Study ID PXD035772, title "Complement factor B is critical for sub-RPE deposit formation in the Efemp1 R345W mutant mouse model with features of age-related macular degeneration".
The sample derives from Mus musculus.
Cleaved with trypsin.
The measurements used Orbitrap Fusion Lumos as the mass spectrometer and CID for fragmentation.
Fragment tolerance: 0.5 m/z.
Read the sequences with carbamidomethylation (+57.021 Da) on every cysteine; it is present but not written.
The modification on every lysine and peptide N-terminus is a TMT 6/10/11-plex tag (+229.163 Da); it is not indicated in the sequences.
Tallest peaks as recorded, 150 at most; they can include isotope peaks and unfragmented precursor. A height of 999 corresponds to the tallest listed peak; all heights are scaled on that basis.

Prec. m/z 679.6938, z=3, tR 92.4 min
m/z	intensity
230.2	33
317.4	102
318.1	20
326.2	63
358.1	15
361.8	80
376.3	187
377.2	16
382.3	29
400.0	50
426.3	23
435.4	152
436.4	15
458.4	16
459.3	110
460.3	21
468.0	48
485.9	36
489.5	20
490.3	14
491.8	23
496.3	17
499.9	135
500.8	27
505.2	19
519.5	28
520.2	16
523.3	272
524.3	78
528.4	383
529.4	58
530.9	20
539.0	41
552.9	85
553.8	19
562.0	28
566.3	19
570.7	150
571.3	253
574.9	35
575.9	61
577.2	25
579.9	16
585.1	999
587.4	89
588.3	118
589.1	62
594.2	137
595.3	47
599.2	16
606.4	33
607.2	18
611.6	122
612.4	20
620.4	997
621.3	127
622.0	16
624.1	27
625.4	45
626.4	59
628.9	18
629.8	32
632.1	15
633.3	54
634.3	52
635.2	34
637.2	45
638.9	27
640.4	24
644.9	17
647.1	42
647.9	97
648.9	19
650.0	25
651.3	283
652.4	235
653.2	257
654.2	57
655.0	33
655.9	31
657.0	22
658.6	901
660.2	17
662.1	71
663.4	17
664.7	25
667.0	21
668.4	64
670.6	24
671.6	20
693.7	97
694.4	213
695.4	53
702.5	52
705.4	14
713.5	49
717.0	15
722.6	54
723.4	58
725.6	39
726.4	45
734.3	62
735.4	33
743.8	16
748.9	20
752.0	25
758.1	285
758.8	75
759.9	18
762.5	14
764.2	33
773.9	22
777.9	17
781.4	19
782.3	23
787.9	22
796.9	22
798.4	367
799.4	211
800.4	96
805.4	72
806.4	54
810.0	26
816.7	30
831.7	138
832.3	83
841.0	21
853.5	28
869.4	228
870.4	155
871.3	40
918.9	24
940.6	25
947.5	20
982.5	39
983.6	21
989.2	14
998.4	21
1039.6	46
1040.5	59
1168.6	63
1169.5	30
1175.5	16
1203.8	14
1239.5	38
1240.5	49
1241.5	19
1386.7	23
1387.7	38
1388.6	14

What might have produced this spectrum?
LNHQM[Oxidation]EGLAFQM[Oxidation]K - 0.99

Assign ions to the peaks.
585.1 -> y8²⁺ or b8²⁺, 620.4 -> b9²⁺, 658.6 -> y9²⁺, 528.4 -> b7²⁺, 798.4 -> y4, 758.1 -> b11²⁺, 651.3 -> y3, 523.3 -> y2, 869.4 -> y5 or b5, 799.4 -> y4 iso1, 376.3 -> y1, 435.4 -> b5²⁺ or y5²⁺, 831.7 -> b12²⁺, 594.2 -> b3, 499.9 -> b6²⁺, 611.6 -> b9-H2O²⁺, 693.7 -> b10²⁺, 361.8 -> b4²⁺, 524.3 -> y2 iso1, 595.3 -> b3 iso1, 1039.6 -> y7, 982.5 -> y6, 1386.7 -> b10, 998.4 -> b6, 983.6 -> y6 iso1, 377.2 -> y1 iso1

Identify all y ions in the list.
y1, y2, y3, y4, y6, y7 and y9.